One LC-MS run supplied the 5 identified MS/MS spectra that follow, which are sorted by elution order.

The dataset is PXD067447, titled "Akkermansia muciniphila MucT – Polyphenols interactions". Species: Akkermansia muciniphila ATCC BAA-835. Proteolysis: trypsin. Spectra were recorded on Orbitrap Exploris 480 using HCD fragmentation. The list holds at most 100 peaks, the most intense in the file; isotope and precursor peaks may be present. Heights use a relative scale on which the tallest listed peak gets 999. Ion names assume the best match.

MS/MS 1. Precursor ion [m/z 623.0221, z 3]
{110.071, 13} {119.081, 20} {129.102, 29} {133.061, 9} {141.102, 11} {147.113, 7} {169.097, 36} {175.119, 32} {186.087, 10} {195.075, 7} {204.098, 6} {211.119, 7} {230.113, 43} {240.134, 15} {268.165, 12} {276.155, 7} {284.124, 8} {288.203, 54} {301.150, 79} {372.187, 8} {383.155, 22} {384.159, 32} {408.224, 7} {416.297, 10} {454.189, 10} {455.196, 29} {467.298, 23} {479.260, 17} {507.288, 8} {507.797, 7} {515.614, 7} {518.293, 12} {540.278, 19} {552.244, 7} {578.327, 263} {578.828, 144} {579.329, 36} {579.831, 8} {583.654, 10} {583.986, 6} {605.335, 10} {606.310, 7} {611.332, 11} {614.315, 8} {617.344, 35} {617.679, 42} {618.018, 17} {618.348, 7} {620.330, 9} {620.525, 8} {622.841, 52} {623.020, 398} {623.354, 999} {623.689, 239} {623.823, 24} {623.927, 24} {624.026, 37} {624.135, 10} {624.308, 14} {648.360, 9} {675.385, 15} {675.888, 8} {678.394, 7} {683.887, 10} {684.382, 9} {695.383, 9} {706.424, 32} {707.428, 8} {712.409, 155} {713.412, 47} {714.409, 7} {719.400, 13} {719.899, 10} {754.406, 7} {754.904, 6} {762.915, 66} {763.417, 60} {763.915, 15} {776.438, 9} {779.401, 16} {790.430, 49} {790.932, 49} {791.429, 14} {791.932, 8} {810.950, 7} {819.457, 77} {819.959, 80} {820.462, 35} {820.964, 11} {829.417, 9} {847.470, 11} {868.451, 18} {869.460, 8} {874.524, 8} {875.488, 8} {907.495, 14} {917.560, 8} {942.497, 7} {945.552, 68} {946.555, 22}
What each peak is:
precursor+++: 623.020
y10++: 578.327
b7: 712.409
y10++ 13C: 578.828
y2: 288.203
b15++: 790.430
b15++ 13C: 790.932
b7 13C: 713.412
precursor-NH3+++ 13C: 617.679
y10++ 13C2: 579.329
precursor-NH3+++: 617.344
y1: 175.119
precursor-NH3+++ 13C2: 618.018
b13++: 675.385
b15++ 13C2: 791.429
y4: 518.293
y7-NH3: 829.417
b7-NH3: 695.383
y10++ 13C3: 579.831
b15++ 13C3: 791.932
b13++ 13C: 675.888
y8-NH3: 942.497
b7 13C2: 714.409
precursor-NH3+++ 13C3: 618.348
b2-NH3: 211.119
Assignment: ARAGKIDPVIGRDTEIR
Chance of being right: 90%
Also possible: none found
Likely also present: KAPAVPAAPAAPAN (2+, m/z 623.35): y1 133.061, y2 204.098, y3 301.150, y4 372.187, b5 467.298, y6 540.278, b8 706.424, y9 779.401, b11 945.552

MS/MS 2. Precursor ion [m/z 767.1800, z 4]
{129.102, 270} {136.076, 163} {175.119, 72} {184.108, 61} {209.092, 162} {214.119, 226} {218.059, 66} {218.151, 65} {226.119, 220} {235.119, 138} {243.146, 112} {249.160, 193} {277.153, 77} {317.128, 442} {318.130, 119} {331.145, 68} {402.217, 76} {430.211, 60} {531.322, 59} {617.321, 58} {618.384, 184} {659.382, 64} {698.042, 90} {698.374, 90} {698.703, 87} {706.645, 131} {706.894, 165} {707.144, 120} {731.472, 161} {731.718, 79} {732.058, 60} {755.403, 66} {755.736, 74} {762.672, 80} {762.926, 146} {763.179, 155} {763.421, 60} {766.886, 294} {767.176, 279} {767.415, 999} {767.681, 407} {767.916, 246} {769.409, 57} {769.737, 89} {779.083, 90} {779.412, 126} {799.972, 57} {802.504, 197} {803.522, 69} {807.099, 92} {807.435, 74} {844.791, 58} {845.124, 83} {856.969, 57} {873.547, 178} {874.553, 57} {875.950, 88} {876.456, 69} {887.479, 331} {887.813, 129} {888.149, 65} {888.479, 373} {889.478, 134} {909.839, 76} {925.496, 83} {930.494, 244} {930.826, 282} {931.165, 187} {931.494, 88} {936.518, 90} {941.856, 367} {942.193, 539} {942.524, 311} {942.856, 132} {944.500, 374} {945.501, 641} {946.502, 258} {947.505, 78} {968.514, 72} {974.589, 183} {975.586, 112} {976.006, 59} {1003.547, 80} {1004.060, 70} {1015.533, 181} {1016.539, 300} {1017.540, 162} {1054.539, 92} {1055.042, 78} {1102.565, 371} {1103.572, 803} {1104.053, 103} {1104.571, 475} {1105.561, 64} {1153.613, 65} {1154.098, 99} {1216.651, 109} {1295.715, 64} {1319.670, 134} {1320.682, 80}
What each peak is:
y28+++ 13C: 942.193
y28+++: 941.856
y28+++ 13C2: 942.524
precursor++++: 767.176
y1-H2O: 129.102
b2-NH3: 226.119
y8: 802.504
y6: 618.384
y10: 974.589
y9: 873.547
y28++++ 13C: 706.894
y7: 731.472
precursor-NH3++++ 13C: 763.179
precursor-NH3++++: 762.926
y28+++ 13C3: 942.856
y28++++: 706.645
b23+++ 13C: 779.412
y28++++ 13C2: 707.144
y10 13C: 975.586
b2: 243.146
b20+++: 698.042
b23+++: 779.083
b20+++ 13C: 698.374
b20+++ 13C2: 698.703
y20++: 1003.547
precursor-H2O++++: 762.672
b21+++: 731.718
b22+++ 13C: 755.736
b22+++: 755.403
y2: 218.151
b21+++ 13C: 732.058
y9 13C: 874.553
Assignment: NKPHVNVGTIGHVDHGKTSLTAAITSVLAK
Chance of being right: 99%
Also possible: none found
Likely also present: VNCISAGPMQTLAAR (2+, m/z 766.39): y1 175.119, b2 214.119, b3 317.128, b4 430.211, y5 531.322, y6 659.382, y8 887.479, y9 944.500, y10 1015.533, y11 1102.565

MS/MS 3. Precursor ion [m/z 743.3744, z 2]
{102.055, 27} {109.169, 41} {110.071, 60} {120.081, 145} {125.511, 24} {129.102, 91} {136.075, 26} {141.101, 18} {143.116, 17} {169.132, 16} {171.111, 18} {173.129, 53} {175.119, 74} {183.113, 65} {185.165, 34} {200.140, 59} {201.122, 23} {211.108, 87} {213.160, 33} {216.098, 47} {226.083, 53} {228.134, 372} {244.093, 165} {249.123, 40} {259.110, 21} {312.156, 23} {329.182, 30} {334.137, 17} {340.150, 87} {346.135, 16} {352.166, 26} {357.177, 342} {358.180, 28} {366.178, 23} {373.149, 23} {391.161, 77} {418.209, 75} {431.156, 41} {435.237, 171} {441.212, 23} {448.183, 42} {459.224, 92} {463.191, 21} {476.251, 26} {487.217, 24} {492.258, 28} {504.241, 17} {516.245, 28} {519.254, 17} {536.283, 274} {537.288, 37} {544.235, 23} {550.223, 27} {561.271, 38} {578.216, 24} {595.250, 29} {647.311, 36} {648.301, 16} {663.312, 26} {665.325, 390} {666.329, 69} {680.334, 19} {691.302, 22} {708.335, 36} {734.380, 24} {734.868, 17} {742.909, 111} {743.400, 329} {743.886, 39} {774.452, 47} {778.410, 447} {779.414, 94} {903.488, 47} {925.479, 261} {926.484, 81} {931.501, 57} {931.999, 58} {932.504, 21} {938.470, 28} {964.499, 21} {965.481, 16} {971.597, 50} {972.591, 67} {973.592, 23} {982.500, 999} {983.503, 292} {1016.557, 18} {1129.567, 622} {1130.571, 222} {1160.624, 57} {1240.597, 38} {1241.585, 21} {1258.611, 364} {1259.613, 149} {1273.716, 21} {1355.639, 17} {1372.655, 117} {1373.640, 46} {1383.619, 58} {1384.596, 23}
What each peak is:
y8: 982.500
y9: 1129.567
y6: 778.410
y5: 665.325
b2: 228.134
y10: 1258.611
b3: 357.177
y8 13C: 983.503
y4: 536.283
y7: 925.479
y9 13C: 1130.571
y3: 435.237
internal NE: 244.093
y10 13C: 1259.613
imm. F: 120.081
y11: 1372.655
y6 13C: 779.414
b3-NH3: 340.150
b2-NH3: 211.108
y7 13C: 926.484
internal NEF: 391.161
y3-NH3: 418.209
y1: 175.119
y5 13C: 666.329
a2: 200.140
internal NE-H2O: 226.083
internal NE-CO: 216.098
internal NEFG: 448.183
b5: 561.271
y10-H2O: 1240.597
y4 13C: 537.288
b6: 708.335
y5-H2O: 647.311
a3: 329.182
b3 13C: 358.180
imm. E: 102.055
a4: 476.251
internal FGF: 352.166
imm. Y: 136.075
b4-NH3: 487.217
internal NEF-H2O: 373.149
b5-NH3: 544.235
b6-NH3: 691.302
y10-NH3: 1241.585
b4: 504.241
y4-NH3: 519.254
y5-NH3: 648.301
y8-NH3: 965.481
Assignment: INEFGFIETPYR
Chance of being right: 99%
Also possible: none found

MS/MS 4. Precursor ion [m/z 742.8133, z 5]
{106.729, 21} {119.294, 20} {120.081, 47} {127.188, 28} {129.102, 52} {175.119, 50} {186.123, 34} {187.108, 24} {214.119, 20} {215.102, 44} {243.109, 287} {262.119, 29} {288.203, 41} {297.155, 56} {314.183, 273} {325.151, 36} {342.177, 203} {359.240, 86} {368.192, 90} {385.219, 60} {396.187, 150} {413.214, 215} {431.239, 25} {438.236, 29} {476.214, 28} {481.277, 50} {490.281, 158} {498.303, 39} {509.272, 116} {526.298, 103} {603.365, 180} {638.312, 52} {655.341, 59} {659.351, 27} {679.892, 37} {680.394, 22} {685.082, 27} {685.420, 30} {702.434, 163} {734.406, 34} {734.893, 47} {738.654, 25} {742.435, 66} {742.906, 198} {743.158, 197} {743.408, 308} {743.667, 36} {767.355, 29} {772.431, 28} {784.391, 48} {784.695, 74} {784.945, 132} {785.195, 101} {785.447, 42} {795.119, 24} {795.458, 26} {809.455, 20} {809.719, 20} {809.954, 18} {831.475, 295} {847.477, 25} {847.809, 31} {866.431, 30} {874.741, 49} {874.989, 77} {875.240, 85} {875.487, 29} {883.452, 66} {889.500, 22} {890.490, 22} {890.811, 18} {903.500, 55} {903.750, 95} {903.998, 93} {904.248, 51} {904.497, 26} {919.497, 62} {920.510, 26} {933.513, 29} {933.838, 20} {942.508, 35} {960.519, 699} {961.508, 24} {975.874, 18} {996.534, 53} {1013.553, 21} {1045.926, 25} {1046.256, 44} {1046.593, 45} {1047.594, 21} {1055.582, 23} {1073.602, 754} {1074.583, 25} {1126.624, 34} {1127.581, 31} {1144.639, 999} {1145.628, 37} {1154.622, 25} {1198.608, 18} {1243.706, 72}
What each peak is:
y11-H2O: 1243.706
y8: 919.497
b12-H2O++: 655.341
y1: 175.119
imm. F: 120.081
y29+++ 13C2: 1046.593
y29+++ 13C: 1046.256
b2: 215.102
y12++: 679.892
y19+++ 13C: 685.420
y7: 772.431
b4: 476.214
y19+++: 685.082
y6: 659.351
y22+++ 13C: 795.458
y29+++: 1045.926
y4: 431.239
y22+++: 795.119
a2: 187.108
b29+++: 1055.582
y12++ 13C: 680.394
y28+++: 1013.553
y27+++: 975.874
Assignment: VDFNVPLKDGEITNDARIVAALPTIKFLLDQGAR
Chance of being right: 90%
Also possible: none found
Likely also present: AGNVALEEVIMALR (2+, m/z 743.41): b3 243.109, y2 288.203, b4 342.177, y3 359.240, b5 413.214, y4 490.281, b6 526.298, y5 603.365, y6 702.434, y7 831.475, b9 883.452, y8 960.519, b10 996.534, y9 1073.602, b11 1127.581, y10 1144.639, b12 1198.608

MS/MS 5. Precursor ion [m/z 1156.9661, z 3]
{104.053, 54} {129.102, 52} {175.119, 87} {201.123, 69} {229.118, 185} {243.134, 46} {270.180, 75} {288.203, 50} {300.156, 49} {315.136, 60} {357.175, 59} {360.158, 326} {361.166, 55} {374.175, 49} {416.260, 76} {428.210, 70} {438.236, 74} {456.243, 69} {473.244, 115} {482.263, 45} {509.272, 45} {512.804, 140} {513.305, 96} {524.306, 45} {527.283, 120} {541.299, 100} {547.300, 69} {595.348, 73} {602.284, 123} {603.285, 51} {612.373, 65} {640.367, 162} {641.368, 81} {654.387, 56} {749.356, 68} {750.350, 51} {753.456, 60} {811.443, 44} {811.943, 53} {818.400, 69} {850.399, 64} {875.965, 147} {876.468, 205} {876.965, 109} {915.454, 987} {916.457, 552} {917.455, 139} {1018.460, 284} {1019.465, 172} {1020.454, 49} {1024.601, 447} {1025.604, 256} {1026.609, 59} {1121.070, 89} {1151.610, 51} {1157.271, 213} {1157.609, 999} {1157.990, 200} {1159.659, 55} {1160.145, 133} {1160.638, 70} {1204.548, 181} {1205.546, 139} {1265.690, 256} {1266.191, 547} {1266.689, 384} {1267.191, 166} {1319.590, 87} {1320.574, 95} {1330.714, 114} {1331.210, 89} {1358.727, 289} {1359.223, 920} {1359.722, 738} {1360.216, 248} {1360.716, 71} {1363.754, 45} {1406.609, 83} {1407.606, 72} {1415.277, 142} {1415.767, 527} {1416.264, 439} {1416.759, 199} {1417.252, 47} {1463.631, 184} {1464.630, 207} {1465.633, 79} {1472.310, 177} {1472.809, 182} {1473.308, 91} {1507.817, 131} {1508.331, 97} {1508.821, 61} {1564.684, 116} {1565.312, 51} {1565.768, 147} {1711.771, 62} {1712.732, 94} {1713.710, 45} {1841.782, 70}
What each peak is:
y22++ 13C: 1266.191
y8: 1024.601
y22++ 13C2: 1266.689
y24++: 1358.727
y22++: 1265.690
y8 13C: 1025.604
y15++ 13C: 876.468
y22++ 13C3: 1267.191
b7: 640.367
y15++: 875.965
y25++: 1415.277
y8++: 512.804
y13-NH3: 1507.817
b6: 527.283
y15++ 13C2: 876.965
y8++ 13C: 513.305
y1: 175.119
b7 13C: 641.368
y3: 416.260
b3: 270.180
b5-H2O: 438.236
b5: 456.243
a7: 612.373
y13-NH3 13C: 1508.821
b8: 753.456
internal GLAD: 357.175
y8 13C2: 1026.609
y20++: 1159.659
y14++ 13C: 811.943
a2: 129.102
y2: 288.203
internal LAD: 300.156
b6-H2O: 509.272
y14++: 811.443
Assignment: VGLADALLGEPDLLILDEPTNGLDPNQIRQIR
Chance of being right: 90%
Also possible: none found